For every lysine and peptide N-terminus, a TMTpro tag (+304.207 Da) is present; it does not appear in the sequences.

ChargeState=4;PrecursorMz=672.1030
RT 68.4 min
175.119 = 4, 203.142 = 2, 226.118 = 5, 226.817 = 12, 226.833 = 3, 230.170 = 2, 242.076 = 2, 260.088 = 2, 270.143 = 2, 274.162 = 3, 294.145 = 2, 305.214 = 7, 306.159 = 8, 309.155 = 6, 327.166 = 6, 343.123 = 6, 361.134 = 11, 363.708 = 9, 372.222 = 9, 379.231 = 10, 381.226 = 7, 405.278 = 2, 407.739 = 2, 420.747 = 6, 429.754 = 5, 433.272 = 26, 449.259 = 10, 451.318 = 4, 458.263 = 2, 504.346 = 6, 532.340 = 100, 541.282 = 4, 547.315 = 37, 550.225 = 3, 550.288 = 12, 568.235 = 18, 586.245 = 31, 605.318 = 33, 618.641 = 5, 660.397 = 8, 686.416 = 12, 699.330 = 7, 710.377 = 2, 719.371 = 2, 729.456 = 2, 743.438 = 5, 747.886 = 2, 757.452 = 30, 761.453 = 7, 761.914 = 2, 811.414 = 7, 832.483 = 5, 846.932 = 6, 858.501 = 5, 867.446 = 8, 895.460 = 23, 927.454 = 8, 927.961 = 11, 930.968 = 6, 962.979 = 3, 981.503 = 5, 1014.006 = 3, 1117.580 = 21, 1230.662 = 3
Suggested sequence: QNLTAPATM[Oxidation]IDWRPVVHEMR (99%)
Theoretical neutral mass: 2684.3852 Da
Mass error: -0.8 ppm
Share of listed intensity explained: 38%
Measured neutral mass: 2684.383 Da
Ion assignments: 175.12 = y1, 306.16 = y2, 867.45 = y7, 605.32 = y9++, 719.37 = y11++, 927.45 = y15++, 618.64 = y15+++, 962.98 = y16++, 433.27 = b1, 547.32 = b2, 660.40 = b3, 761.45 = b4, 832.48 = b5, 327.17 = y5-H2O++, 895.46 = y15-CH4SO++, 743.44 = b4-H2O, 1117.58 = b17-NH3++, 405.28 = a1, 270.14 = int. TAP, 305.21 = whole tag, 927.96 = y15++ 13C

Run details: Enzyme: trypsin. Instrument = Orbitrap Fusion Lumos.